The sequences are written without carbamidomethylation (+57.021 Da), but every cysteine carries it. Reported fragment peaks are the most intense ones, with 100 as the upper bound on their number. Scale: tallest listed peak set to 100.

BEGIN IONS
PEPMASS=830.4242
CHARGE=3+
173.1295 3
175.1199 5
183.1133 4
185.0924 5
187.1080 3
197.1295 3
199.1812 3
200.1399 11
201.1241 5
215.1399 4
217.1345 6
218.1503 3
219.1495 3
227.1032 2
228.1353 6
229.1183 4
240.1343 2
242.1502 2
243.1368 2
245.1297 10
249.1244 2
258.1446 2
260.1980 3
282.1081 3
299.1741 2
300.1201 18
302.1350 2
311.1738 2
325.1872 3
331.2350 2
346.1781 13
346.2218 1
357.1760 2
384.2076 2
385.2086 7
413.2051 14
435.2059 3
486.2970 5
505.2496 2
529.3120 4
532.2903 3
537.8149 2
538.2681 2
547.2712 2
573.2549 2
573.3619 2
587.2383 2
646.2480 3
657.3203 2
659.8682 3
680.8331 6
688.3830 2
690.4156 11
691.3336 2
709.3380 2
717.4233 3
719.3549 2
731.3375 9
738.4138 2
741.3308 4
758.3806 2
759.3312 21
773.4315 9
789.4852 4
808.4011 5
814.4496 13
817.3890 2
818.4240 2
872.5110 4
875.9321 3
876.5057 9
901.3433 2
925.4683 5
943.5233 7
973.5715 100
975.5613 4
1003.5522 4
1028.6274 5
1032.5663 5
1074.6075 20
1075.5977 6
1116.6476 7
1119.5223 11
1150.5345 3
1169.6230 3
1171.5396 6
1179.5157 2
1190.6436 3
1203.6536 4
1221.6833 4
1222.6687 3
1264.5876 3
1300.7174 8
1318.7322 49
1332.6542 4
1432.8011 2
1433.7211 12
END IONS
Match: WSDEAGIPSDLPFTPSVSTIITR
Estimated confidence: probable
Calculated mass: 2488.2486 Da; Matched intensity: 60%; Backbone bonds with an ion: 10 of 22; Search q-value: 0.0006; From protein: Uncharacterized protein isoform X1 (LOC100001114, A0AC58ISR3); Position in protein: 191-213; Organism: Danio rerio; Measured neutral mass: 2488.251 Da
Ion assignments: 175.1199 is y1, 690.4156 is y6, 789.4852 is y7, 876.5057 is y8, 973.5715 is y9, 1074.6075 is y10, 537.8149 is y10²⁺, 1221.6833 is y11, 1318.7322 is y12, 659.8682 is y12²⁺, 646.2480 is b6, 759.3312 is b7, 1171.5396 is b11, 1203.6536 is y11-H2O, 1300.7174 is y12-H2O, 741.3308 is b7-H2O, 731.3375 is a7, 185.0924 is internal PS, 187.1080 is internal SV, 197.1295 is internal TI-H2O, 201.1241 is internal DL-CO, 215.1399 is internal TI, 217.1345 is internal PF-CO, 229.1183 is internal DL, 242.1502 is internal AGI, 245.1297 is internal PF, 249.1244 is internal FT, 282.1081 is internal PSD-H2O, 300.1201 is internal PSD, 346.1781 is internal PFT, 385.2086 is internal TPSV, 413.2051 is internal IPSD

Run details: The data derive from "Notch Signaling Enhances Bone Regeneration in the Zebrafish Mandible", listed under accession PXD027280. Origin (species): Danio rerio. Sample conditions: material: regenerating mandible tissue. The sample was digested using trypsin. These spectra were measured on Q Exactive HF. Where isotope peaks gave a fragment's charge, it was converted to its singly charged m/z.